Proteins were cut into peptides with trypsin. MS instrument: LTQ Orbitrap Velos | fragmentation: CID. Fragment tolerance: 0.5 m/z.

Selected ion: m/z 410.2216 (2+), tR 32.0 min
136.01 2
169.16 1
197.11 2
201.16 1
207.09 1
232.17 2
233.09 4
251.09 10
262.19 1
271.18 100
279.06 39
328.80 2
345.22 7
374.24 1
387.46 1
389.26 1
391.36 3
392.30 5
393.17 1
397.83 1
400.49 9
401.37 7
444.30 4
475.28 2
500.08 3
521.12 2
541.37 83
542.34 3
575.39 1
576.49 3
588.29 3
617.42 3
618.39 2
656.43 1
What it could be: {"YDPVIGR": 0.99}
Calculated monoisotopic mass: 818.4287 Da; Error: -0.0 ppm; Share of listed intensity explained: 81%; Neutral mass: 818.429 Da
Interpreted peaks: y5++ = 271.18; y5 = 541.37; b2 = 279.06; a2 = 251.09; y3 = 345.22; y4 = 444.30; y5 isotope = 542.34; a6 = 617.42; b5 = 588.29; y2 = 232.17